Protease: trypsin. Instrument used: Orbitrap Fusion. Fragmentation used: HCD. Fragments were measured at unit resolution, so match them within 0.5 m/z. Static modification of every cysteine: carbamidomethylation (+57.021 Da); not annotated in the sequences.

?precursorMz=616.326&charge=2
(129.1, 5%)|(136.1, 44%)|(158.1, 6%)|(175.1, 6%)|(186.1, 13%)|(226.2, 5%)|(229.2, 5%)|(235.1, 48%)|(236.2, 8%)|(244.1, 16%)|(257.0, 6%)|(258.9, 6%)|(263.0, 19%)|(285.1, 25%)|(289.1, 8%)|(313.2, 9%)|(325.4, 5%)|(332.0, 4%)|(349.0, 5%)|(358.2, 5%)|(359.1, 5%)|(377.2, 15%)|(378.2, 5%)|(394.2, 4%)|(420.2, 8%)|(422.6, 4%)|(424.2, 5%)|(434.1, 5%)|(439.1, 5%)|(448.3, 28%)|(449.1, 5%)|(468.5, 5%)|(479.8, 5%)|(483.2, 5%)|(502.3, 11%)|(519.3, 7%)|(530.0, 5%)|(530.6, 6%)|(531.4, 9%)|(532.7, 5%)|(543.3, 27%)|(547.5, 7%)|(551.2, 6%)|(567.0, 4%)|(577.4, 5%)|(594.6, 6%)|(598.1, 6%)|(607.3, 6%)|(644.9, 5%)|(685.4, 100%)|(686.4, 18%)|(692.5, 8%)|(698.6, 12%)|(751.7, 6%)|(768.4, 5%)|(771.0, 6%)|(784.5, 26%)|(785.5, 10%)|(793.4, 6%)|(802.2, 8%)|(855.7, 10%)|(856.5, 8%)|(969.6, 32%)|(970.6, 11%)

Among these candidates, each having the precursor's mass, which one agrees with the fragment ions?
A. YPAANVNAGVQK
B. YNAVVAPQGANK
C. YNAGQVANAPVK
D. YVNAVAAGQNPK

Choose D, YVNAVAAGQNPK.

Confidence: high
Identified fragments: y7 at 685.4 | a2 at 235.1 | y10 at 969.6 | b4 at 448.3 | y5 at 543.3 | y8 at 784.5 | b2 at 263.0 | y7 iso1 at 686.4 | y2 at 244.1 | b3 at 377.2 | y10 iso1 at 970.6 | y8 iso1 at 785.5 | a4 at 420.2 | a5 at 519.3 | parent-H2O++ at 607.3 | y3 at 358.2 | b4 iso1 at 449.1 | y1-H2O at 129.1 | y2-H2O at 226.2 | b3 iso1 at 378.2